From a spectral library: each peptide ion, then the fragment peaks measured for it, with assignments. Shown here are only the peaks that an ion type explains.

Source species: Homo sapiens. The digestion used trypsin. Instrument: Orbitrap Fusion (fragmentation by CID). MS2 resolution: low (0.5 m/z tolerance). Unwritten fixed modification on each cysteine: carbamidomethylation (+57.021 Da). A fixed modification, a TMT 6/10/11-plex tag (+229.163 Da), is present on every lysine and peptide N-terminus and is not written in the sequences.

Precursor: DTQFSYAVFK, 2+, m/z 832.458
376.3 90 y1+
523.3 65 y2+
574.3 52 b3+
622.4 58 y3+
693.5 68 y4+
721.3 42 b4+
808.4 66 b5+
823.3 100 p-H2O++
856.3 68 y5+
943.3 87 y6+
944.2 28 y6+ iso1
1042.4 91 b7+
1090.4 49 y7+
1124.4 50 b8-NH3+
1141.4 82 b8+
1288.5 52 b9+
1319.6 49 y9+
Conf.: very strong